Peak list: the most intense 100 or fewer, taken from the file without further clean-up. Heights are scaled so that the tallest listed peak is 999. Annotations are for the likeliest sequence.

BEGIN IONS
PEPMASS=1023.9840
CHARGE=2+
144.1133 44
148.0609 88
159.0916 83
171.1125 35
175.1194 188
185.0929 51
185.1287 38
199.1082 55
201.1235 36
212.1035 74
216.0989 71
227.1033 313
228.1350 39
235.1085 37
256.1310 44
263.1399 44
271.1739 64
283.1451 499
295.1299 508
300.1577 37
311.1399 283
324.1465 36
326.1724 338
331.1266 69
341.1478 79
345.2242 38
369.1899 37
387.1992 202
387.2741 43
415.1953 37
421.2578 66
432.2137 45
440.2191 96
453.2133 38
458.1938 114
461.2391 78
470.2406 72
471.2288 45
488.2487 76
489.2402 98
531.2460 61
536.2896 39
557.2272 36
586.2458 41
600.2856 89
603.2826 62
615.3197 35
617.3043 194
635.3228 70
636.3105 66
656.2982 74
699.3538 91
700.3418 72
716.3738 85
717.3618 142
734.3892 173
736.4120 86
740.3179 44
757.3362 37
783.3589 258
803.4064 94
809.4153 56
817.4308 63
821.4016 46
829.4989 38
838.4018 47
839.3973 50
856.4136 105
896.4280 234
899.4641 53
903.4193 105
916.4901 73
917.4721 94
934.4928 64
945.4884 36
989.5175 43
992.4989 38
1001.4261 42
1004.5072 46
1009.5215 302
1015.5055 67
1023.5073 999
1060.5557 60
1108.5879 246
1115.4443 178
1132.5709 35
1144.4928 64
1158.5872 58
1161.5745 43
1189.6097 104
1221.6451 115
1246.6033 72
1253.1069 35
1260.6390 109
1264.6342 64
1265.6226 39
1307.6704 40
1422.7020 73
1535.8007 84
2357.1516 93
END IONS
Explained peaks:
y1 +E	148.0609
y2 +F	295.1299
y3 +Y	458.1938
y6 +PEV	783.3589
b2 +NT	216.0989
b3 +K[+43.0058]	387.1992
b4 +T	488.2487
b5 +F	635.3228
b6 +V	734.3892
b8 +SL	934.4928
b11 +SEN	1264.6342
b3-H2O	369.1899
b4-H2O	470.2406
b5-H2O	617.3043
b6-H2O	716.3738
b6-NH3	717.3618
b7-H2O	803.4064
b8-H2O	916.4901
b8-NH3	917.4721
b9-NH3	1004.5072
b10-H2O	1132.5709
b11-H2O	1246.6033
internal-PEV	326.1724
internal-SEN	331.1266
internal-ENP	341.1478
internal-NPEV	440.2191
Possible identities:
1. NTK[+43.0058]TFVSLSENPEVYFE - 0.90
Modifications: carbamylation on K3
Molecular formula: C92H135N21O32
Monoisotopic mass: 2045.9582 Da
Share of listed intensity explained: 32%
Backbone bonds with an ion: 10 of 16
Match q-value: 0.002
From protein: Carbonic anhydrase (HWQ14_17920, A0A7H8UIL3)
Position in protein: 195-211
Taxon: Enterobacter cloacae
Order taken from the database: N1-T2, S7-L8, S9-N11, P12-V14

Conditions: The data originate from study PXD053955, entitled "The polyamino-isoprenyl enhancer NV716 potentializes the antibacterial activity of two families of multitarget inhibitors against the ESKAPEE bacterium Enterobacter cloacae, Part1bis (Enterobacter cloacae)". The sample is from Enterobacter cloacae. Sample details: strain: ATCC 23355; material: cell lysate; extract: streptavidin enrichment of click-labelled proteins. Cleaved with trypsin. Data were collected on Q Exactive Plus. Charge deconvolution was applied to those fragments whose charge was readable.